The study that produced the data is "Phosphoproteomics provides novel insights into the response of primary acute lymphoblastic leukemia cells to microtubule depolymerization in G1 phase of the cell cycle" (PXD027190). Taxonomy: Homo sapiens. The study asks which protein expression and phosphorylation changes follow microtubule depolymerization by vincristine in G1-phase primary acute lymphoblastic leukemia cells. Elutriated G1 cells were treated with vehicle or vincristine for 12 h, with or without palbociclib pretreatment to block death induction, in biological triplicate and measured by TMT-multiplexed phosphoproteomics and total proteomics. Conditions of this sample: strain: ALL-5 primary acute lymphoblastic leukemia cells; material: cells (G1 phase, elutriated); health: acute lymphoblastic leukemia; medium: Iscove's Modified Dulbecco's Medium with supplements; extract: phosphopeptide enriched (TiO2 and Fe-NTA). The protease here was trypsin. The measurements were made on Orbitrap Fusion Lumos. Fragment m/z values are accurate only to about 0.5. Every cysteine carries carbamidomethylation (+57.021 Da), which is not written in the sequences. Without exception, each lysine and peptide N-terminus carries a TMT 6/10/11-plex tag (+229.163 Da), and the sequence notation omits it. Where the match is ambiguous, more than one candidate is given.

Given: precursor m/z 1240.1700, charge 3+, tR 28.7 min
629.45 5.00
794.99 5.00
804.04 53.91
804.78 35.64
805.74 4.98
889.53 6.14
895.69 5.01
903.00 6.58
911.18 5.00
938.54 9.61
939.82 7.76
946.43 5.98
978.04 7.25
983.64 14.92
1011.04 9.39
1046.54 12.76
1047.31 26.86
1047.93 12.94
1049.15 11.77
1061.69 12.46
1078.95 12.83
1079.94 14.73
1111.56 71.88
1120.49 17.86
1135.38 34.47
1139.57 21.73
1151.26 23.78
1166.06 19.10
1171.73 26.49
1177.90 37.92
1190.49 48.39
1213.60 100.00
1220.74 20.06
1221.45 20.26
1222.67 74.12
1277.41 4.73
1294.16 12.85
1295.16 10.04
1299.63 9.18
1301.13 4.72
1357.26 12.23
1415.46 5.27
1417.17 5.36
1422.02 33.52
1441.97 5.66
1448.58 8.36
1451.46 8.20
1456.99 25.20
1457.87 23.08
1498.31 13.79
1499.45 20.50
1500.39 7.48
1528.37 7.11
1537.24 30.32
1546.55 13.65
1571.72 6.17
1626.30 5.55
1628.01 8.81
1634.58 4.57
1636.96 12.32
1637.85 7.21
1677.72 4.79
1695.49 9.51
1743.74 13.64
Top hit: TPSLSSSGSSDGGTRPSSSQQGFGDDEACS(ph)MDTN [low]; TPSLSSSGSSDGGTRPSSSQQGFGDDEACSMDT(ph)N [very low]
Too few site-determining ions to place the modification firmly.
Protein match: Ubiquitin carboxyl-terminal hydrolase 4 (USP4, Q13107); Protein positions: 930-963; Observed mass: 3717.488 Da
Interpreted peaks, taking the likeliest candidate:
804.04	b15++
889.53	b7
939.82	b18++
946.43	b8
1047.31	b20++
1120.49	b10
1135.38	y20++
1139.57	b22++
1277.41	y11-NH3
1294.16	y11
1295.16	y11 M+1
1415.46	y27++
1456.99	b28++
1498.31	y13
1546.55	y30++
1636.96	b31-H3PO4++